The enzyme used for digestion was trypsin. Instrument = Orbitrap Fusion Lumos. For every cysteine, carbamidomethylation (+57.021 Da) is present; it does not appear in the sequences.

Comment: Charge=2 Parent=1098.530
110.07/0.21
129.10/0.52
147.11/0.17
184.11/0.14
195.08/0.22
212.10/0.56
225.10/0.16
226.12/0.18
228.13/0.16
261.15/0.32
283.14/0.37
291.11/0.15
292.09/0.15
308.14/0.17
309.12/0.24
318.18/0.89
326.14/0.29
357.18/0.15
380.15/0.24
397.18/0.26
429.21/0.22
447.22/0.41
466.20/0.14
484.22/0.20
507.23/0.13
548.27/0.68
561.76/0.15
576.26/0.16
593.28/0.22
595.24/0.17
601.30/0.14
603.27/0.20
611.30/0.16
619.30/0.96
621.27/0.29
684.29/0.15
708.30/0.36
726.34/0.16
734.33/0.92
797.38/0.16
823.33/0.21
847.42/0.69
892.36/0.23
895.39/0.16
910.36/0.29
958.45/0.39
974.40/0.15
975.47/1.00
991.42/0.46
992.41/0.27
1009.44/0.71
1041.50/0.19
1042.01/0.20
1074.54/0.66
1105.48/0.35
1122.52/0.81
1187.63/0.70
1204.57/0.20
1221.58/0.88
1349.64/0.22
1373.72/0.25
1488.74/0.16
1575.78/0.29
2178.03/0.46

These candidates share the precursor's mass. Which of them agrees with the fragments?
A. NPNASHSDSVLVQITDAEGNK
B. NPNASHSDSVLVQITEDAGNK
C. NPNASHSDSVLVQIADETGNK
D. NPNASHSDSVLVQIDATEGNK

D, NPNASHSDSVLVQIDATEGNK. Count the b and y ions that match: 27 for A, 26 for B, 27 for C and 29 for D.

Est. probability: 99%
Fragment ions:
110.07 immonium H
129.10 y1-H2O
147.11 y1
184.11 a2
195.08 b2-NH3
212.10 b2
225.10 internal SH
228.13 internal VQ
261.15 y2
283.14 internal PNA
308.14 b3-H2O
309.12 b3-NH3
318.18 y3
326.14 b3
357.18 internal QID
380.15 b4-NH3
397.18 b4
429.21 y4-H2O
447.22 y4
466.20 b5-H2O
484.22 b5
507.23 internal PNASH
548.27 y5
561.76 b11²⁺
593.28 a6
601.30 y6-H2O
603.27 b6-H2O
611.30 b12²⁺
619.30 y6
621.27 b6
708.30 b7
734.33 y7
823.33 b8
847.42 y8
892.36 b9-H2O
910.36 b9
958.45 y9-NH3
975.47 y9
991.42 b10-H2O
992.41 b10-NH3
1009.44 b10
1041.50 y20²⁺
1074.54 y10
1105.48 b11-NH3
1122.52 b11
1187.63 y11
1204.57 b12-NH3
1221.58 b12
1349.64 b13
1373.72 y13
1488.74 y14
1575.78 y15